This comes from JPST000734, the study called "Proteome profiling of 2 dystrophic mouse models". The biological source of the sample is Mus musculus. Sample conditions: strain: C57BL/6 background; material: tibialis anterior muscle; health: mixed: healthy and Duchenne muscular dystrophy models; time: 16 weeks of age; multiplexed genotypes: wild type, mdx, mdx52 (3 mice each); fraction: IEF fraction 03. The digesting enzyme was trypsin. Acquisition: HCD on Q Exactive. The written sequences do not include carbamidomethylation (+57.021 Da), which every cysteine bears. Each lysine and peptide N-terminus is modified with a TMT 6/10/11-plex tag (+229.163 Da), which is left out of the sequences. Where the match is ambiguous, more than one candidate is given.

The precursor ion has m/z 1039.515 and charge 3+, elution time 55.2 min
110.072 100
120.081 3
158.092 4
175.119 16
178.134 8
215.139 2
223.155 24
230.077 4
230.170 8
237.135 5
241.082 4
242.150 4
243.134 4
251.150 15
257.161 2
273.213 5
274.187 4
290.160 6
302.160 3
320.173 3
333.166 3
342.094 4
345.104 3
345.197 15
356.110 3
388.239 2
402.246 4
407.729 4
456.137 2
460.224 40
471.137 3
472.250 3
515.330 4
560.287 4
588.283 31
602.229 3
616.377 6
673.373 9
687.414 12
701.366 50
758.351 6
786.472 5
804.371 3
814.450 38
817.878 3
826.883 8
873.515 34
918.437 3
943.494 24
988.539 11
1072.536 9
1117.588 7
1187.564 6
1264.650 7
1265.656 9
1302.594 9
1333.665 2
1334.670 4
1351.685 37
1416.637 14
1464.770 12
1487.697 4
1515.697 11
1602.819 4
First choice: DDQILEEN(deam)DNVHISFEDSVATLQVR
Posterior probability: 98%
Mods: deamidation on N8 | Chemical formula: C130[13C]4H211N34[15N]O50 | Matched intensity: 90% | Protein match: Titin (Ttn, A2ASS6) | Protein's organism: Mus musculus
Peaks accounted for:
110.072,imm H
701.366,b4
460.224,b2
814.450,b5
1351.685,y12
873.515,y8
588.283,b3
943.494,b6
223.155,int. HI-CO
175.119,y1
345.197,b1
251.150,int. HI
1416.637,b10
687.414,y6
1464.770,y13
1515.697,b11
988.539,y9
673.373,a4
1072.536,b7
1265.656,y11 13C
1302.594,b9
826.883,b12++
230.170,cleaved tag
1117.588,y10
1264.650,y11
616.377,y5
1187.564,b8
237.135,int. VH
230.077,int. DN
402.246,y3
560.287,a3
242.150,int. QI
274.187,y2
1334.670,y12-NH3
1487.697,a11
515.330,y4
243.134,int. LE
158.092,y1-NH3
918.437,b14-NH3++
345.104,int. N(deam)DN
817.878,b12-H2O++
120.081,imm F
257.161,y2-NH3
1333.665,y12-H2O
215.139,int. TL